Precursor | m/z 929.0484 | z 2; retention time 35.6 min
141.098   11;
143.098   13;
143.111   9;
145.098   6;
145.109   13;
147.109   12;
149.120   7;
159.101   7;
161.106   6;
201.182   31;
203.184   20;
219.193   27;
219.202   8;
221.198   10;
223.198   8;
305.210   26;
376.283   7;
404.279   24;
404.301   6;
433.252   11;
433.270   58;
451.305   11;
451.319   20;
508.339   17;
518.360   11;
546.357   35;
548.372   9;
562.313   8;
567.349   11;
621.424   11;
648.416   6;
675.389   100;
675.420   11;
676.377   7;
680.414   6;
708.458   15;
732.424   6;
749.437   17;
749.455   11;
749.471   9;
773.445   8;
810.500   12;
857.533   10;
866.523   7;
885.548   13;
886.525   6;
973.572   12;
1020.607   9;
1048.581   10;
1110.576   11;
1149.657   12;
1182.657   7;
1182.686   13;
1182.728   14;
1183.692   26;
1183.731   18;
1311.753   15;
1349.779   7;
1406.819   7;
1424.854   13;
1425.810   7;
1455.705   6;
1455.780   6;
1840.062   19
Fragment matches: 451.319 is y1 +K(+304.21) | 508.339 is y2 +G | 621.424 is y3 +L | 708.458 is y4 +S | 1182.686 is y8 | 1311.753 is y9 +E | 1424.854 is y10 +L | 433.270 is b1 +(+304.21)-Q | 546.357 is b2 +L | 675.389 is b3 +E | 885.548 is b5 +PI | 1048.581 is b6 +Y | 1149.657 is b7 +T | 1349.779 is b9 +SL | 1406.819 is y10-18 | 518.360 is a2 | 1020.607 is a6
Matches:
* (+304.21)-QLEPIYTSLGK(+304.21) (almost certain, 99%)
Chemical formula: C71[13C]14H141N19[15N]2O24
Mass error: -2.5 ppm
Backbone bonds with an ion: 9 of 10
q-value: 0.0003
Source protein: Protein disulfide-isomerase A4 (Pdia4, P08003)
Residues: 553-563
Taxon: Mus musculus
Precursor neutral mass: 1856.082 Da

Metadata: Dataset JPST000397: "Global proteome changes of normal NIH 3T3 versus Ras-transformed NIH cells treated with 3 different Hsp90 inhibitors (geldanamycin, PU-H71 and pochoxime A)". The sample was prepared from Mus musculus. The sample: material: cultured fibroblast cells; time: 24 h treatment; medium: DMEM with 10% fetal bovine serum; mixed in run: normal NIH-3T3 and Ras-transformed NIH-3T3 cells treated with vehicle (DMSO), geldanamycin, PU-H71 or pochoxime A. Protein cleavage by trypsin. These spectra were measured on TripleTOF 5600.